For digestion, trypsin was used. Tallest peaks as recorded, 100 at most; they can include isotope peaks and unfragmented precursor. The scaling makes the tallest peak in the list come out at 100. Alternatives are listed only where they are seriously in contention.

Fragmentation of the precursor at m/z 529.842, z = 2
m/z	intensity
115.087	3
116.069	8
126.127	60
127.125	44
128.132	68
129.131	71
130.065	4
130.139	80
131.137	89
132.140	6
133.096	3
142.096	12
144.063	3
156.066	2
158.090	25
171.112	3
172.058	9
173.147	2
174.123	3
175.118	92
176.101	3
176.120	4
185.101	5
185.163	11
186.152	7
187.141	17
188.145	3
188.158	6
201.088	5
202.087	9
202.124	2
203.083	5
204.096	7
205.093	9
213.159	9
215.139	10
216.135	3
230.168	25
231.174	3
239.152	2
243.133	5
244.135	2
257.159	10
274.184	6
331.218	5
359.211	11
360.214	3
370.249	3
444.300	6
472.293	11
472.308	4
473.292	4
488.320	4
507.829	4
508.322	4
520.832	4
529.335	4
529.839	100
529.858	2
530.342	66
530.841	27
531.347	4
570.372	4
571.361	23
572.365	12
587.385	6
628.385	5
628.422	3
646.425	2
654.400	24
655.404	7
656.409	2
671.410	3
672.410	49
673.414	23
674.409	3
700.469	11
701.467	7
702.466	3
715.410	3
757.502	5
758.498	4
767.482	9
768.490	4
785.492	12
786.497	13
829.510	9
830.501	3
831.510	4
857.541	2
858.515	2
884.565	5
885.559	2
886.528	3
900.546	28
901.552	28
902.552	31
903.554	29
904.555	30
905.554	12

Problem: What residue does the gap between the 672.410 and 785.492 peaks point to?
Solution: Gap of 113.082 observed, consistent with residue mass 113.084 for leucine or isoleucine (L/I).

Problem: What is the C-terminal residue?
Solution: R, arginine.

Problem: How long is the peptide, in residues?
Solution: It contains 7 residues.

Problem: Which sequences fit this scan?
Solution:
  [TMT6plex]-EIVTIVR (confidence 95%)

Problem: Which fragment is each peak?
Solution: prec++ = 529.839, y1 = 175.118, reporter = 131.137, reporter = 130.139, reporter = 129.131, reporter = 128.132, prec++ isotope = 530.342, reporter = 126.127, b4 = 672.410, reporter = 127.125, prec++ 2nd isotope = 530.841, intact tag = 230.168, y1-NH3 = 158.090, b4-H2O = 654.400, b3 = 571.361, b4 isotope = 673.414, internal TI-CO = 187.141, b3 isotope = 572.365, b5 = 785.492, b1 = 359.211, internal IV-CO = 185.163, b2 = 472.293, y6 = 700.469, internal TI = 215.139, y2-NH3 = 257.159, internal IV = 213.159, b5-H2O = 767.482, b4-H2O isotope = 655.404, y6 isotope = 701.467, y5 = 587.385, reporter isotope = 132.140, a2 = 444.300, y2 = 274.184, b6 = 884.565, a1 = 331.218, a5 = 757.502, b5-H2O isotope = 768.490, b2 isotope = 473.292, prec++ 3rd isotope = 531.347, y1 isotope = 176.120, y4 = 488.320, prec-H2O++ = 520.832, intact tag isotope = 231.174, b1 isotope = 360.214, internal TI-CO isotope = 188.145, y6 2nd isotope = 702.466, b4-H2O 2nd isotope = 656.409

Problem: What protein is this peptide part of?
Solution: Putative tocopherol O-methyltransferase, chloroplastic (HaLaN_27964, A0A6A0AAA3, Haematococcus lacustris), residues 319 to 325.

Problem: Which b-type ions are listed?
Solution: b1, b2, b3, b4, b5 and b6.

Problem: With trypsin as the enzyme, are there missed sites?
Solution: Missed sites: 0.